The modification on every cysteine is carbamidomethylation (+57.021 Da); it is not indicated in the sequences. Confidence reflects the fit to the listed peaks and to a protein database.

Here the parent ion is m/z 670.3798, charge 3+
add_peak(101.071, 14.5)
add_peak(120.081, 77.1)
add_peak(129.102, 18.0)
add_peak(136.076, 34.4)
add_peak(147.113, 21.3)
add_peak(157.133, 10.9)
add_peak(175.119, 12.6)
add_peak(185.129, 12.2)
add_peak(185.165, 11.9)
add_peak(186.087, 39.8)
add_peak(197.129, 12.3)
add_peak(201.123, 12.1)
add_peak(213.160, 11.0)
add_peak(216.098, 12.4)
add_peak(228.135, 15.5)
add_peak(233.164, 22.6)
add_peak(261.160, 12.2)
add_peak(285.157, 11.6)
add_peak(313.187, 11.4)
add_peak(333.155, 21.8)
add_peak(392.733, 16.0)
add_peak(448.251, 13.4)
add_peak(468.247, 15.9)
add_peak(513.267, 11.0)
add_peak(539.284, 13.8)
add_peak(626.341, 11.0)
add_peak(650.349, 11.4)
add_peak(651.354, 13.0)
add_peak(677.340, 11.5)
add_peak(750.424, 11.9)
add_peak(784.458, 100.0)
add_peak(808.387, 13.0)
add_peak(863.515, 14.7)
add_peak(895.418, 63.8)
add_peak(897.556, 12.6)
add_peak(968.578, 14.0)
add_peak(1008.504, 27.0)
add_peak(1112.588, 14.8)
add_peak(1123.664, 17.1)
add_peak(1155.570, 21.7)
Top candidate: QLDGVLSTVQALPAIADAVK (probable, 90%)
Mods: none; Elemental formula: C89H153N23O29; Calculated monoisotopic mass: 2008.1205 Da; Share of listed intensity explained: 30%; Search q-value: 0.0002; Taxon: Vibrio cholerae; Neutral mass: 2008.118 Da
Fragment assignments: 101.071 -> a1; 129.102 -> y1-H2O; 147.113 -> y1; 313.187 -> QAL internal; 392.733 -> y8^2; 468.247 -> PAIAD internal; 513.267 -> b5; 539.284 -> PAIADA internal; 784.458 -> y8; 968.578 -> y10; 1112.588 -> b11

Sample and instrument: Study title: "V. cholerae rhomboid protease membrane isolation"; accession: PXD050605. Species: Vibrio cholerae O1 biovar El Tor str. N16961. Recorded for this sample: strain: N16961; material: membrane fraction; fraction: gel band 10. Proteins were subjected to digestion with trypsin. Measurements were performed with Orbitrap Fusion Lumos as the instrument.